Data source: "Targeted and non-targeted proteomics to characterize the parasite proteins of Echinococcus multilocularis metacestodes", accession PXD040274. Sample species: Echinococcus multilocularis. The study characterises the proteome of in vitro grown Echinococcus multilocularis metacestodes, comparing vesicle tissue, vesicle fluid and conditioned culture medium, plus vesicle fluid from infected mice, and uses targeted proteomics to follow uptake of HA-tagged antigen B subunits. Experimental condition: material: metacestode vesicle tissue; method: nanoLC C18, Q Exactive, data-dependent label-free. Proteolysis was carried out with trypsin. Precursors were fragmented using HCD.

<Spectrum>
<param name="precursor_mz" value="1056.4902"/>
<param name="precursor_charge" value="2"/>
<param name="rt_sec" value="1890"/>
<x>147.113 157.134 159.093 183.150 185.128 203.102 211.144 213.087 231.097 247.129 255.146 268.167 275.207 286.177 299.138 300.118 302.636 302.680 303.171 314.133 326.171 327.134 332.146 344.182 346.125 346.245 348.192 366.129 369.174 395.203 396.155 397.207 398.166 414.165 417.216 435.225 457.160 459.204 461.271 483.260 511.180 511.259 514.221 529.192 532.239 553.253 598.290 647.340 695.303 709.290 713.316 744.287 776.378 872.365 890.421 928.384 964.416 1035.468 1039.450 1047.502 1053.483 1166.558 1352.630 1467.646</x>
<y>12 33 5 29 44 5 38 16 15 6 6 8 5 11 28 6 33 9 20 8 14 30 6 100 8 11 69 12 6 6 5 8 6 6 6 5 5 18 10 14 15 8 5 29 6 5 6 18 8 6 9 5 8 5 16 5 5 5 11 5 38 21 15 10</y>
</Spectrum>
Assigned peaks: 344.182 [internal LTE]; 185.128 [b2]; 1053.483 [y9]; 157.134 [a2]; 1166.558 [y10]; 647.340 [y6]; 890.421 [y8]; 326.171 [internal LTE-H2O]; 147.113 [y1]; 286.177 [b3]; 346.245 [y3]; 461.271 [y4]; 268.167 [b3-H2O]; 346.125 [internal TED]; 314.133 [internal TET-H2O]; 397.207 [b4-H2O]; 776.378 [y7]; 332.146 [internal TET]; 1035.468 [y9-H2O]; 159.093 [imm(W)]; 275.207 [y2]
Assignment: ALTETEDWIYNEGEDAKK
P(correct): 99%
Modifications: none; Chemical formula: C92H138N22O35; Calculated monoisotopic mass: 2110.9695 Da; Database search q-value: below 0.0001; Source protein: Heat shock 70 kDa protein 4 (EmuJ_000938600, A0A068YEG5); Precursor neutral mass: 2110.966 Da; Order not fixed by the main ion series: A1-L2, E4-W8, G13-E14